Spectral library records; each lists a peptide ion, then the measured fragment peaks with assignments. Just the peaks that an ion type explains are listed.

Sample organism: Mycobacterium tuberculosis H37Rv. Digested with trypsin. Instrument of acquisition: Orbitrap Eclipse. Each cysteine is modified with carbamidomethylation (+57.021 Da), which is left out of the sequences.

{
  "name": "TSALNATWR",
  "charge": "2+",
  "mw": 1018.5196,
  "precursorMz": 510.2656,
  "mz": [918.480,831.448,760.411,647.327,533.285,462.249,242.114,189.087,175.119,171.077,161.092,159.092],
  "abundance": [22,82,75,100,44,30,54,26,51,57,37,23],
  "ann": ["y8+","y7+","y6+","y5+","y4+","y3+","b3-H2O+","b2+","y1+","b2-H2O+","a2+","imm W"]
}
Est. probability: 99%

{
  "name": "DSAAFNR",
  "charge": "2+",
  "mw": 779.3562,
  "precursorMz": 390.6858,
  "mz": [578.307,507.269,490.240,436.232,419.204,289.164,272.135,256.094,203.066,185.056,175.119,175.071,158.092,120.081],
  "abundance": [38,59,18,37,9,14,22,17,11,31,100,25,25,51],
  "ann": ["y5+","y4+","y4-NH3+","y3+","y3-NH3+","y2+","y2-NH3+","b3-H2O+","b2+","b2-H2O+","y1+","a2+","y1-NH3+","imm F"]
}
Est. probability: 99%

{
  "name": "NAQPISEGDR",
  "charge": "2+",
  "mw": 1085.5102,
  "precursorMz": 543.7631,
  "mz": [901.439,884.410,773.380,756.358,755.371,676.328,563.242,476.212,442.218,387.194,347.168,314.146,297.120,296.136,200.102,186.087,175.119,158.092],
  "abundance": [6,4,100,2,2,5,11,3,14,5,4,18,6,2,2,7,5,7],
  "ann": ["y8+","y8-NH3+","y7+","y7-NH3+","y7-H2O+","y6+","y5+","y4+","y8-H2O++","y7++","y3+","b3+","b3-NH3+","b3-H2O+","internal-AQ","b2+","y1+","a2+"]
}
Est. probability: 99%